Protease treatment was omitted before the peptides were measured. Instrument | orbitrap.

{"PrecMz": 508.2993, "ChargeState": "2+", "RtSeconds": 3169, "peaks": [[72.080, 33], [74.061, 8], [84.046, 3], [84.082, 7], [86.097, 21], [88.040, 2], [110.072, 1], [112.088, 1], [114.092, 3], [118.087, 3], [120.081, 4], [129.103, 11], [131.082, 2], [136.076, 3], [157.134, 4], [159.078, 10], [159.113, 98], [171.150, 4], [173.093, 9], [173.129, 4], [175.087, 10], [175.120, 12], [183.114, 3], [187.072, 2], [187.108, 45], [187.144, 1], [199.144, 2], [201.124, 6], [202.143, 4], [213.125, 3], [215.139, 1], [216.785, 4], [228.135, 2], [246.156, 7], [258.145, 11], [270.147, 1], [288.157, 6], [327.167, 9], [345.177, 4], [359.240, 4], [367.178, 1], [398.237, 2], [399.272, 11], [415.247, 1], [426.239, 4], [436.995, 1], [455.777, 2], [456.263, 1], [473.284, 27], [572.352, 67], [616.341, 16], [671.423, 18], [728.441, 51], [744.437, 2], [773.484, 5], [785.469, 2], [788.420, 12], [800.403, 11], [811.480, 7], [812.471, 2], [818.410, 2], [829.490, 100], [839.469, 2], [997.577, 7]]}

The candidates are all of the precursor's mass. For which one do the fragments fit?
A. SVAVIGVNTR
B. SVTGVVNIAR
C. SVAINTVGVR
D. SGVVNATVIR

B. Matches (b and y ions) = 5 for A, 12 for B, 5 for C and 1 for D.

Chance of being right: 0.99
Fragment assignments: 175.120 is y1 | 246.156 is y2 | 359.240 is y3 | 473.284 is y4 | 572.352 is y5 | 671.423 is y6 | 728.441 is y7 | 829.490 is y8 | 415.247 is y8^2+ | 187.108 is b2 | 288.157 is b3 | 345.177 is b4 | 456.263 is y4-NH3 | 811.480 is y8-H2O | 812.471 is y8-NH3 | 455.777 is y9-H2O^2+ | 270.147 is b3-H2O | 327.167 is b4-H2O | 426.239 is b5-H2O | 159.113 is a2 | 131.082 is internal TG-CO | 159.078 is internal TG | 171.150 is internal VV-CO | 173.129 is internal VT-CO | 183.114 is internal VT-H2O | 199.144 is internal VV | 201.124 is internal VT | 228.135 is internal NI | 258.145 is internal VTG | 72.080 is V immonium | 74.061 is T immonium | 86.097 is L/I immonium | 112.088 is R-NH3 immonium